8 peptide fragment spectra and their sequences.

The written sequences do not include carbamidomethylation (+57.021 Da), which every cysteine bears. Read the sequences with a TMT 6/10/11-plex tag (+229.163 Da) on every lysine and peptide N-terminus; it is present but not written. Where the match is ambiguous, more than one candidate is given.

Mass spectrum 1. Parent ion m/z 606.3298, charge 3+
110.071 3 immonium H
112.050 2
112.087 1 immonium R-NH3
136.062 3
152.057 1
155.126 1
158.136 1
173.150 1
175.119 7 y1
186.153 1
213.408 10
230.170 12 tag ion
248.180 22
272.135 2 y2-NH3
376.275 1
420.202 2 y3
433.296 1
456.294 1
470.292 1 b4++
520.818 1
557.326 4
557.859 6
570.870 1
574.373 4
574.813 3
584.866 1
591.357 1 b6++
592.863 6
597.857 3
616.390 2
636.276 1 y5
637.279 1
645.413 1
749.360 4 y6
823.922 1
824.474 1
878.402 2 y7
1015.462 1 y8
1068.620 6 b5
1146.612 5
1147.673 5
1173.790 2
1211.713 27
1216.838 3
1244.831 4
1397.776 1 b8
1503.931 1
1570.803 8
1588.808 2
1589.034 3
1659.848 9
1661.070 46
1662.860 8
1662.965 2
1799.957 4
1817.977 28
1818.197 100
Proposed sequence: NTKHEISEMNR
Conf.: highly likely
PTMs: only the fixed ones
Molecular formula: C70[13C]8H131N21[15N]2O24S
Matched intensity: 12%
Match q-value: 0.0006

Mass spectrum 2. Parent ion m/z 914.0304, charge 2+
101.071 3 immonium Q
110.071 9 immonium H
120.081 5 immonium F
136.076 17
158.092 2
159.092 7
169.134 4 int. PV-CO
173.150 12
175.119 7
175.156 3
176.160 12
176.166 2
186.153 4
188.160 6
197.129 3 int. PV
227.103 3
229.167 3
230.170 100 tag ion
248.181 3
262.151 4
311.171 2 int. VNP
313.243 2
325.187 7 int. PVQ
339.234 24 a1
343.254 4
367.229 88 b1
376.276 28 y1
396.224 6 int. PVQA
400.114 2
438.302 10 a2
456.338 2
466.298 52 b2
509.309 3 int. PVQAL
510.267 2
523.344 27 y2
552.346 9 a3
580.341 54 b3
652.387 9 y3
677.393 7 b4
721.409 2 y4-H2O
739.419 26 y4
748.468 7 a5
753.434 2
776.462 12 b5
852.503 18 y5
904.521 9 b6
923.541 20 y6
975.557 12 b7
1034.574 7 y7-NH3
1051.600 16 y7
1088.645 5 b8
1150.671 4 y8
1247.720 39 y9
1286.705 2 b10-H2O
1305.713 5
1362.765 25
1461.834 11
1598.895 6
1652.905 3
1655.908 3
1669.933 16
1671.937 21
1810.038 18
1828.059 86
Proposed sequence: HVNPVQALSEFK
Conf.: almost certain
PTMs: only the fixed ones
Molecular formula: C78[13C]8H137N19[15N]2O22
Matched intensity: 68%
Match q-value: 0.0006

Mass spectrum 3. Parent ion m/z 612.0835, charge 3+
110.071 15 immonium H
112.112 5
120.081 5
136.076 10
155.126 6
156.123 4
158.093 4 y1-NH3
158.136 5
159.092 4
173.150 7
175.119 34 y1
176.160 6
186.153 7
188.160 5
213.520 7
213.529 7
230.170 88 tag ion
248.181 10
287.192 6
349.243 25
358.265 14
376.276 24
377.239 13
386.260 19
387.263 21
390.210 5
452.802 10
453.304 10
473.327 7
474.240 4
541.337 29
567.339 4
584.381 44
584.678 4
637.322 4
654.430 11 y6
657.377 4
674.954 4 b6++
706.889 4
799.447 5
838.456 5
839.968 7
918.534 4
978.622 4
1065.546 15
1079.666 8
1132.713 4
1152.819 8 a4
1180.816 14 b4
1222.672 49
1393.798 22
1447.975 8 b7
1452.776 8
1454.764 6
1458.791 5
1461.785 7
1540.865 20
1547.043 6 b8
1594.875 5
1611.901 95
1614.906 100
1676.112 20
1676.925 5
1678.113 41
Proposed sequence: KKVHPAVVIR
Conf.: highly likely
PTMs: only the fixed ones
Molecular formula: C77[13C]12H155N20[15N]3O17
Matched intensity: 20%
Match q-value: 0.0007

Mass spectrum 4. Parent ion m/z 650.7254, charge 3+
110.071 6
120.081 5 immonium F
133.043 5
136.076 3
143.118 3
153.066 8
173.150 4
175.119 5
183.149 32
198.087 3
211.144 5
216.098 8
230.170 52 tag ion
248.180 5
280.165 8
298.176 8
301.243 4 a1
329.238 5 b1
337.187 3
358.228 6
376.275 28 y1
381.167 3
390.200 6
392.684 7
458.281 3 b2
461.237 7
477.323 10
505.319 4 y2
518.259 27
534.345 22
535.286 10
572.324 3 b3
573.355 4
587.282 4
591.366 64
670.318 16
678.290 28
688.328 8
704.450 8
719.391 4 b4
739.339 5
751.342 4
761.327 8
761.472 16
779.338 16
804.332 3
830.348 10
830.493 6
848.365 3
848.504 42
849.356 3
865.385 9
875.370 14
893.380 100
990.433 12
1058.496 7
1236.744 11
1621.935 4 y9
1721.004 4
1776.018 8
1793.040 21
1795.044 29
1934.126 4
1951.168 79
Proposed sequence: VENFIQKQEK
Conf.: highly likely
PTMs: only the fixed ones
Molecular formula: C80[13C]12H151N18[15N]3O24
Matched intensity: 13%
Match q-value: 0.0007

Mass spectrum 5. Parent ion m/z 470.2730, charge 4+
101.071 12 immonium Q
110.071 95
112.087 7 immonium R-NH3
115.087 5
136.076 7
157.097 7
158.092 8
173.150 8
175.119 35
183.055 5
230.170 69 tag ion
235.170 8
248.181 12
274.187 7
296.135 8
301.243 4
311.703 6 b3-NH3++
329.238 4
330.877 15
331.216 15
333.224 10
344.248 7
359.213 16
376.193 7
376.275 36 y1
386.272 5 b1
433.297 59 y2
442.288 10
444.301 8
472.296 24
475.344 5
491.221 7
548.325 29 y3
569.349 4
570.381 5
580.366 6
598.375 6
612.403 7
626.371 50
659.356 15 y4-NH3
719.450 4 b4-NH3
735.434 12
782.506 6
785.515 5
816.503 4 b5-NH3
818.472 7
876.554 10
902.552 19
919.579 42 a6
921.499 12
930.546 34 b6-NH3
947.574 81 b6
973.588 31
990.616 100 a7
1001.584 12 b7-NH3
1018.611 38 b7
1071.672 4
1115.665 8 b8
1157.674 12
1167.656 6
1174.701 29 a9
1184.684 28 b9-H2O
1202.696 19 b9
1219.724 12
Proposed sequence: RPRPPNAPSQDGK
Conf.: almost certain
PTMs: only the fixed ones
Molecular formula: C75[13C]8H138N24[15N]2O23
Matched intensity: 54%
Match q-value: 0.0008

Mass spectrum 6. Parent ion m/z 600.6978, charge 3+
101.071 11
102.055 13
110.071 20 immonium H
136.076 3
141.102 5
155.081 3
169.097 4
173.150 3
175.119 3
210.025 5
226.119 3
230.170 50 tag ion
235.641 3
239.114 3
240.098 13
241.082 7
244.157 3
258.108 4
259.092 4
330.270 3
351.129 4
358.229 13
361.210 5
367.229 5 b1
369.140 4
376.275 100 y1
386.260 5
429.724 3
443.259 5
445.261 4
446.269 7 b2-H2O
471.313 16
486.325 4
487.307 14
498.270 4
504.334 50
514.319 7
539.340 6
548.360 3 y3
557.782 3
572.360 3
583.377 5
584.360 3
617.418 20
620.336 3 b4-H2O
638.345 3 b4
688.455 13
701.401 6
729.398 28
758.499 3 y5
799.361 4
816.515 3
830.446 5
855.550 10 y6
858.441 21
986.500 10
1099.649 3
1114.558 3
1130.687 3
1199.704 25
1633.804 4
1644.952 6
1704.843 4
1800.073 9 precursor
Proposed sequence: HPSSIPPPPLTAK
Conf.: highly likely
PTMs: only the fixed ones
Molecular formula: C78[13C]8H140N18[15N]2O21
Matched intensity: 34%
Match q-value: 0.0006

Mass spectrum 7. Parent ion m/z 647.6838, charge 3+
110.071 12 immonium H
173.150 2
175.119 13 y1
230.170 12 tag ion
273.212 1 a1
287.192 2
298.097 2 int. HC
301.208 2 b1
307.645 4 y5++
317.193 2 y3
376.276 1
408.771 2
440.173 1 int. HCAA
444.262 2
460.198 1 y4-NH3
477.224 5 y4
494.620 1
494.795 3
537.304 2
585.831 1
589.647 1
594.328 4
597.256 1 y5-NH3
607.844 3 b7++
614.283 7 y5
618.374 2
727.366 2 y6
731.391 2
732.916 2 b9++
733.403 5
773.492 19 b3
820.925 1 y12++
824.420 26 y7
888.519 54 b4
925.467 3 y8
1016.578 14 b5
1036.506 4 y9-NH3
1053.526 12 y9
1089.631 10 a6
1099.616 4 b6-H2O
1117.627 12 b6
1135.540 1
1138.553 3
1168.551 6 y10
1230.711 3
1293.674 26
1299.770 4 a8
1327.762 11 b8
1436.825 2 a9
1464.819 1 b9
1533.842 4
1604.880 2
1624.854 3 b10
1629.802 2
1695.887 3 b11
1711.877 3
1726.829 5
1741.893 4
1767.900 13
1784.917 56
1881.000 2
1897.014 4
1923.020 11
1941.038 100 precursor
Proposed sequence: AKDDQTPLHCAAR
Conf.: almost certain
PTMs: only the fixed ones
Molecular formula: C76[13C]8H139N23[15N]2O25S
Matched intensity: 68%
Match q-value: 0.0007

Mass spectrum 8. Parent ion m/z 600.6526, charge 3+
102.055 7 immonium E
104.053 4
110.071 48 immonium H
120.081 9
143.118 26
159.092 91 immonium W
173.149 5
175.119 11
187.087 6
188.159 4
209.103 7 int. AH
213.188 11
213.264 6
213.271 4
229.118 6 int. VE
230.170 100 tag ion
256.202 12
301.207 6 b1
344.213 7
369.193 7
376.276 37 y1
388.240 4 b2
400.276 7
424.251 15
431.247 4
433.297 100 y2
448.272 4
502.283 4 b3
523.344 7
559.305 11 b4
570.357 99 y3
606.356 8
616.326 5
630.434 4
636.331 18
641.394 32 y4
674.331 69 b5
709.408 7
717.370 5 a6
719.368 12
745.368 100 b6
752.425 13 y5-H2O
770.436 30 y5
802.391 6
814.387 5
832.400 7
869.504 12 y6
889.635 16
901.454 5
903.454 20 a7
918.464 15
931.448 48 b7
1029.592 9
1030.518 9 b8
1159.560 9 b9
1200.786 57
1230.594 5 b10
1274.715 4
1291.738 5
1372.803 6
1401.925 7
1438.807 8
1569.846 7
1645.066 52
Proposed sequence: ASNGDAWVEAHGK
Conf.: almost certain
PTMs: only the fixed ones
Molecular formula: C73[13C]8H124N20[15N]2O24
Matched intensity: 68%
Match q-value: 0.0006

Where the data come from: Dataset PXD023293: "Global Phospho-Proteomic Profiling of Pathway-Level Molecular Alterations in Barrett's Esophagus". Sample from Homo sapiens. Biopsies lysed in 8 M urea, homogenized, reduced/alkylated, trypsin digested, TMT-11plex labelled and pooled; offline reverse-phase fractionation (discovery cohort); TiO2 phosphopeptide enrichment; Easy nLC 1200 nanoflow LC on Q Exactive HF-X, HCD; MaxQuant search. The protease used was trypsin. The instrument in this experiment was Q Exactive HF-X. Multiply charged fragments may be listed at their singly charged m/z, since the data were charge-deconvoluted.